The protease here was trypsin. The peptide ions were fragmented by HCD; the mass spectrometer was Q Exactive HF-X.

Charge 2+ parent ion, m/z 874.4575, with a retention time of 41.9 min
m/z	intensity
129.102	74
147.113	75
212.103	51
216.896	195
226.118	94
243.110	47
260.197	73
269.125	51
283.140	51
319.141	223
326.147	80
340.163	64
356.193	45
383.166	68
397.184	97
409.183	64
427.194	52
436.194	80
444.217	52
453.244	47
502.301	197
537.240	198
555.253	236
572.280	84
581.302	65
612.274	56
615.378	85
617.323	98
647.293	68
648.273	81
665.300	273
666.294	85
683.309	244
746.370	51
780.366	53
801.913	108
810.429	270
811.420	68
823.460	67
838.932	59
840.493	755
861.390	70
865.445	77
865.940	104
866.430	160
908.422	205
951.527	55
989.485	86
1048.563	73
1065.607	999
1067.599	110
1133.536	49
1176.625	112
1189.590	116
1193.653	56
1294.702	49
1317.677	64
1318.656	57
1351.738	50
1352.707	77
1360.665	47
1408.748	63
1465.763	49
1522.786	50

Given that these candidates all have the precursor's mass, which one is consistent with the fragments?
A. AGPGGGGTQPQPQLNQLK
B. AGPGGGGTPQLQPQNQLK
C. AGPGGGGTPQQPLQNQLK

Answer: A (AGPGGGGTQPQPQLNQLK). Compare the matched b and y ions: 24 for A, 18 for B and 20 for C.

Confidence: confident
Peak annotations: 147.113 -> y1 | 260.197 -> y2 | 502.301 -> y4 | 615.378 -> y5 | 840.493 -> y7 | 1065.607 -> y9 | 1193.653 -> y10 | 1294.702 -> y11 | 1351.738 -> y12 | 1408.748 -> y13 | 1465.763 -> y14 | 1522.786 -> y15 | 810.429 -> y16(2+) | 838.932 -> y17(2+) | 226.118 -> b3 | 283.140 -> b4 | 340.163 -> b5 | 397.184 -> b6 | 555.253 -> b8 | 683.309 -> b9 | 780.366 -> b10 | 908.422 -> b11 | 1133.536 -> b13 | 1360.665 -> b15 | 129.102 -> y1-H2O | 823.460 -> y7-NH3 | 951.527 -> y8-NH3 | 1048.563 -> y9-NH3 | 1176.625 -> y10-NH3 | 801.913 -> y16-NH3(2+) | 436.194 -> b7-H2O | 537.240 -> b8-H2O | 665.300 -> b9-H2O | 666.294 -> b9-NH3 | 865.445 -> p-H2O(2+) | 865.940 -> p-NH3(2+) | 212.103 -> int GPG | 243.110 -> int NQ | 269.125 -> int GPGG | 326.147 -> int PGGGG | 356.193 -> int QLN | 427.194 -> int PGGGGT | 453.244 -> int PQLN | 581.302 -> int PQLNQ